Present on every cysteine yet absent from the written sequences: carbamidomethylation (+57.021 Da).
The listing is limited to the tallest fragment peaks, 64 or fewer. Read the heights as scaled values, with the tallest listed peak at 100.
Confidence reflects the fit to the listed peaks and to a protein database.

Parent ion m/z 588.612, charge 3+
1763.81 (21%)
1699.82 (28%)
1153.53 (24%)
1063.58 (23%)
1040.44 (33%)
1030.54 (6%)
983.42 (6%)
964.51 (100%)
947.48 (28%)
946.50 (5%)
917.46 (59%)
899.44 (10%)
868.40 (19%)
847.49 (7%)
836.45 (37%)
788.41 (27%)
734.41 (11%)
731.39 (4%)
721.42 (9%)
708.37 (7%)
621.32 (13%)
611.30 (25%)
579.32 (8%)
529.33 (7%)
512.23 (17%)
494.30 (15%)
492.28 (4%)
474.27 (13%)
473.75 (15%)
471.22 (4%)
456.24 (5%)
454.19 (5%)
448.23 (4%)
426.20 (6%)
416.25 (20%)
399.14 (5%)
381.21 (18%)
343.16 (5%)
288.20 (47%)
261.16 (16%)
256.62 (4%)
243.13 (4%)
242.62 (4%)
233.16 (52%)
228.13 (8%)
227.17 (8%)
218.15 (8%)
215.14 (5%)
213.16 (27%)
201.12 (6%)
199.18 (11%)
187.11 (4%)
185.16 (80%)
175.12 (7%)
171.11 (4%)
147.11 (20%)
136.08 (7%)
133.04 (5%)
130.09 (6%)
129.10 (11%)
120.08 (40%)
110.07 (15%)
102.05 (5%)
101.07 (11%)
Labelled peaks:
- 147.11: y1+ +K
- 579.32: y4+ +EFR
- 708.37: y5+ +E
- 868.40: y6+ +C
- 983.42: y7+ +D
- 1040.44: y8+ +G
- 1153.53: y9+ +L
- 399.14: b3+ +HM[+15.9949]N
- 512.23: b4+ +L
- 256.62: b4++
- 611.30: b5+ +V
- 129.10: y1-H2O+
- 130.09: y1-NH3+
- 448.23: b4-CH4SO+
- 1763.81: p+
- 102.05: imm(E)
- 110.07: imm(H)
- 120.08: imm(F)
- 133.04: imm(C(cam))
Peptide matches:
#1 HM[+15.9949]NLVLGDCEEFRK	99%
Molecular formula: C74H118N22O24S2
Monoisotopic mass: 1762.8131 Da
Intensity explained: 26%
Bond coverage: 9 of 13
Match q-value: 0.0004
Measured neutral mass: 1762.814 Da
Residues the ladder does not order: H1-N3, E11-R13

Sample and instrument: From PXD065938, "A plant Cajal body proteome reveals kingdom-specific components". The sample derives from Nicotiana benthamiana. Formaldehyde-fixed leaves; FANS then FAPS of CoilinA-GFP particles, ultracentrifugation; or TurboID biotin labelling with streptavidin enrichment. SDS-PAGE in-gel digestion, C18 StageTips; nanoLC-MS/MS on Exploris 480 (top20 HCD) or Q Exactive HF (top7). Sample details: material: leaf nuclear fractions and isolated Cajal bodies; extract: fluorescence-activated sorted nuclei and particles, crosslink reversed; method: label-free, Orbitrap Exploris 480, top20 HCD; pooled peak list. Digestion of the proteins employed trypsin. Note that fragments of known charge are reported as if singly charged.